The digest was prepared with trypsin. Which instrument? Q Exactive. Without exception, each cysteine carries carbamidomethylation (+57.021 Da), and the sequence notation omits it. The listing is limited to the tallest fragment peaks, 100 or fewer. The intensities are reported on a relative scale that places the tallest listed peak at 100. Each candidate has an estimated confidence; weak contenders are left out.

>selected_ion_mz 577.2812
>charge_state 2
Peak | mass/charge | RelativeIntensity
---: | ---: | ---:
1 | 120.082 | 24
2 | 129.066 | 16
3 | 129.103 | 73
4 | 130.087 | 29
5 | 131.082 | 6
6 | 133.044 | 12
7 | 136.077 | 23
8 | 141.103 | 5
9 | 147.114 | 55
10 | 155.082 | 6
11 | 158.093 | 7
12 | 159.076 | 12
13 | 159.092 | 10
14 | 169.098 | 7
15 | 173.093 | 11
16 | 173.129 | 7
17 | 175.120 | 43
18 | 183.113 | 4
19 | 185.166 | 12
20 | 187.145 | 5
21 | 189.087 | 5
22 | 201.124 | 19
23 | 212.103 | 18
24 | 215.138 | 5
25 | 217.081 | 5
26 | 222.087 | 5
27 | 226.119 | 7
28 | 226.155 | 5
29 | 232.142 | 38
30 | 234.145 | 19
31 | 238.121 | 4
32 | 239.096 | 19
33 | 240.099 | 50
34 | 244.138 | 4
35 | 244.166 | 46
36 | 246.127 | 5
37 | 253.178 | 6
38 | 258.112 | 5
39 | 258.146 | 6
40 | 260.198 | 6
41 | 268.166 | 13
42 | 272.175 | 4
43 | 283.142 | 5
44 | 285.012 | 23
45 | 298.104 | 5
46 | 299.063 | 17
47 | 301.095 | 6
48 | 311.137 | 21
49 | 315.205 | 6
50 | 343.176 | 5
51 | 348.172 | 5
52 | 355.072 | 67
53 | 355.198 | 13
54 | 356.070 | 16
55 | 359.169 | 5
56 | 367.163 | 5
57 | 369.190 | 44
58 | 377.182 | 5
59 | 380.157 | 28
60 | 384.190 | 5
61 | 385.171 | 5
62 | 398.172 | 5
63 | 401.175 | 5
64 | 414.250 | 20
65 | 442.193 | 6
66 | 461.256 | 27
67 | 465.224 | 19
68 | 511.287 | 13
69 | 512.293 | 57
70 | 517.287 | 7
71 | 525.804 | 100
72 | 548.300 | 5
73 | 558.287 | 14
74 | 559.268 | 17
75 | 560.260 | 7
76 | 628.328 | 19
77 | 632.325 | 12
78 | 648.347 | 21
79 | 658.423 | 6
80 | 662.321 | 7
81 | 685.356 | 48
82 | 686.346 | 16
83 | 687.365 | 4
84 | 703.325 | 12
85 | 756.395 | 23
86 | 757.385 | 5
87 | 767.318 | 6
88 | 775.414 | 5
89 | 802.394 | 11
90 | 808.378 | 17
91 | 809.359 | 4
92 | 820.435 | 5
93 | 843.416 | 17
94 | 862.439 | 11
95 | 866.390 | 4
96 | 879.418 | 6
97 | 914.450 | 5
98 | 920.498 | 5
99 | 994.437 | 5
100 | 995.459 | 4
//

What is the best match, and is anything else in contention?
- (pyro)-QQASAGPGTEPK (prob. 99%)

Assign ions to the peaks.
{"147.114": "y1", "244.166": "y2", "628.328": "y6", "685.356": "y7", "343.176": "y7++", "756.395": "y8", "843.416": "y9", "914.450": "y10", "240.099": "b2", "311.137": "b3", "398.172": "b4", "129.103": "y1-H2O", "130.087": "y1-NH3", "226.155": "y2-H2O", "355.198": "y3-H2O", "222.087": "b2-H2O", "380.157": "b4-H2O", "212.103": "a2", "283.142": "a3", "226.119": "int AGP", "385.171": "int PGTE"}

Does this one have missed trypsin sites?
No.

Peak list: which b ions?
b2, b3 and b4.

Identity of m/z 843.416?
That's y9 at m/z 843.416, in other words the last 9 residues (SAGPGTEPK), charge 1+.

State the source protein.
Histone acetyltransferase type B catalytic subunit (HAG2, Q9FJT8), residues 5 to 16 (shared; other genes: 2).